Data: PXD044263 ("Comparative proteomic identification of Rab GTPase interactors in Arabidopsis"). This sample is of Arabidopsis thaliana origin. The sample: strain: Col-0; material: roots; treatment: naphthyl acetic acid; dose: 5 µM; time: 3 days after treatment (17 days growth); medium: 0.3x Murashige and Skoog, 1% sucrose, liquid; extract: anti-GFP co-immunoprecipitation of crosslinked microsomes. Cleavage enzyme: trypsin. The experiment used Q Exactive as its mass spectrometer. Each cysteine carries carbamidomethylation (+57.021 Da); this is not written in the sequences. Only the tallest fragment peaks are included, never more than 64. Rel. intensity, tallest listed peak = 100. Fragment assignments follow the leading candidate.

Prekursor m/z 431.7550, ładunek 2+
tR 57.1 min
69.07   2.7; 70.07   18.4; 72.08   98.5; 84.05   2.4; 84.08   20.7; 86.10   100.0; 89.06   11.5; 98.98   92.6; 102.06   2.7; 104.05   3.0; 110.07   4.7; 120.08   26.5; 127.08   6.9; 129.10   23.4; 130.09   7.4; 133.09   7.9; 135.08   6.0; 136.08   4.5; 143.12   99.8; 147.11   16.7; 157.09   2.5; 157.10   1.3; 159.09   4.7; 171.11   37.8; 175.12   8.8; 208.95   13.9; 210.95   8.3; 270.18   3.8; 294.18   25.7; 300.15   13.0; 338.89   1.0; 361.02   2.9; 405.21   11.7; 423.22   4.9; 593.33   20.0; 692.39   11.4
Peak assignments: {"a2": 143.12, "immonium V": 72.08, "b2": 171.11, "immonium F": 120.08, "y1-H2O": 129.10, "immonium K-NH3": 84.08, "y5": 593.33, "y1": 147.11, "int VEA": 300.15, "y6": 692.39, "y1-NH3": 130.09, "b3": 270.18, "immonium E": 102.06, "immonium E-H2O": 84.05}
Candidate: AVVEAFVK 0.85
Molecular formula: C41H67N9O11
Theoretical neutral mass: 861.4960 Da
Error: -0.6 ppm
Backbone bonds with an ion: 3 of 7
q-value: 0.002